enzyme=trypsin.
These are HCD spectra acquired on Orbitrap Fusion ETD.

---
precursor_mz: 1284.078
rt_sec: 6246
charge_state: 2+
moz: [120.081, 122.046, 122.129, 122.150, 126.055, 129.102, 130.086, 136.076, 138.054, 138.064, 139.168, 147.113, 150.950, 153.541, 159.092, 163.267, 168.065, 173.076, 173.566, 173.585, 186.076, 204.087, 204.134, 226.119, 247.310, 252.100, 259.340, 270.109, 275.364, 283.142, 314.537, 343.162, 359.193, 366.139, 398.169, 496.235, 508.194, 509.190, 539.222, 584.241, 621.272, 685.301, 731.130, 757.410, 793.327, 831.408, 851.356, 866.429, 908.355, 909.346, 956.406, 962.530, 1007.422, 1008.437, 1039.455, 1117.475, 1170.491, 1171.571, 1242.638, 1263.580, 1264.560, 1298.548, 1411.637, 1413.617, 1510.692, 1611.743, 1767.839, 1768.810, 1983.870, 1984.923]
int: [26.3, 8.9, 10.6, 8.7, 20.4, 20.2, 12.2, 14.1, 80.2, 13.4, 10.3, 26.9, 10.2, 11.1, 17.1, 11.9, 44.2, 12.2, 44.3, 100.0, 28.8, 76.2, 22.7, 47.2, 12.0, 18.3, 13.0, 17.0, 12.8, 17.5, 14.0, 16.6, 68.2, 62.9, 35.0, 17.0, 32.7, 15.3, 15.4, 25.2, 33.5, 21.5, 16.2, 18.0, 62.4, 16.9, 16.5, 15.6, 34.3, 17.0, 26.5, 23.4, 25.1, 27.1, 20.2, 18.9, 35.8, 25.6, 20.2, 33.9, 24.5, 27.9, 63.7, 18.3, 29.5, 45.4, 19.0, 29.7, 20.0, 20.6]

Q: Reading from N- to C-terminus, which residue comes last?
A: K, lysine.

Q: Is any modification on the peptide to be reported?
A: Yes, namely methylthio (MMTS) blocking on C20.

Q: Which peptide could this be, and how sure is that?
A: DGPQWTDGVTVLQYVDGDLC[Methylthio]PDK - almost certain, 99%

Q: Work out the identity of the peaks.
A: y1 at 147.113; y3 at 359.193; y4 at 508.194; y5 at 621.272; y7 at 793.327; y8 at 908.355; y9 at 1007.422; y10 at 1170.491; y11 at 1298.548; y12 at 1411.637; y13 at 1510.692; y14 at 1611.743; y16 at 1767.839; y18 at 1983.870; b3 at 270.109; b4 at 398.169; b5 at 584.241; b6 at 685.301; b9 at 956.406; y1-H2O at 129.102; y1-NH3 at 130.086; b3-H2O at 252.100; b10-H2O at 1039.455; GPQ internal at 283.142; immonium Y at 136.076; immonium W at 159.092

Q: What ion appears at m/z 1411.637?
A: The signal at m/z 1411.637 corresponds to y12, namely the last 12 residues (LQYVDGDLCPDK), charge 1+.

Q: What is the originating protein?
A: Cation-independent mannose-6-phosphate receptor (Igf2r, Q07113), residues 1435 to 1457.

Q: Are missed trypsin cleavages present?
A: It has none.